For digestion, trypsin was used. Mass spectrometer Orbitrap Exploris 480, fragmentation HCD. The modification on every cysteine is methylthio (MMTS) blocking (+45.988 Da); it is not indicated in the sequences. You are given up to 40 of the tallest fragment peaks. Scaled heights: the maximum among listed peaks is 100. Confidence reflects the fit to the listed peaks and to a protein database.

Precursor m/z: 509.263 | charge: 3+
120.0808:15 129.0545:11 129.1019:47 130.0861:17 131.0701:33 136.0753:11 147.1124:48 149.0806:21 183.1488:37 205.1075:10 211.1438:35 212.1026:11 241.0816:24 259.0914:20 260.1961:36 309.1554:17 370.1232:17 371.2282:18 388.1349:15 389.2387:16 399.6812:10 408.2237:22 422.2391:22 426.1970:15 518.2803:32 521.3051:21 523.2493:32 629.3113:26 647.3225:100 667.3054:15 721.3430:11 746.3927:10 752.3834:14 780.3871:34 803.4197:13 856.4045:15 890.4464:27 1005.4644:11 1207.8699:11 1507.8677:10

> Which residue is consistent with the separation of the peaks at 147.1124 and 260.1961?
Observed 113.0837, residue mass 113.0841, matched to leucine or isoleucine (L/I).

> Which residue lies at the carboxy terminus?
K, that is, lysine.

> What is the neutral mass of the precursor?
Mass (neutral) 1524.767 Da, computed as (m/z − 1.00728) × 3.

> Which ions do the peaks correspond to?
129.1019 y1-H2O; 130.0861 y1-NH3; 147.1124 y1; 183.1488 a2; 211.1438 b2; 212.1026 internal-PN; 241.0816 internal-EE-H2O; 259.0914 internal-EE; 260.1961 y2; 309.1554 internal-PPN; 370.1232 internal-EEE-H2O; 371.2282 y3-H2O; 388.1349 internal-EEE; 389.2387 y3; 408.2237 internal-PPNV; 422.2391 b4; 426.1970 internal-PNVD; 518.2803 y4; 521.3051 b5; 523.2493 internal-PPNVD; 629.3113 y5-H2O; 647.3225 y5; 746.3927 y6; 780.3871 b8; 803.4197 y7; 890.4464 y8; 1005.4644 y9

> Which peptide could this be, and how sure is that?
LPPNVDSGVEEELK
Chance of being right: 0.99
Alternatives: none in contention

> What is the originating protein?
Potassium transporter (AXG93_1504s1420, A0A176VPW1), residues 753 to 766; number of other genes with the same peptide: 1.

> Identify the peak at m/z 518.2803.
The ion observed at m/z 518.2803 is y4. It represents the last 4 residues (EELK), charge 1+.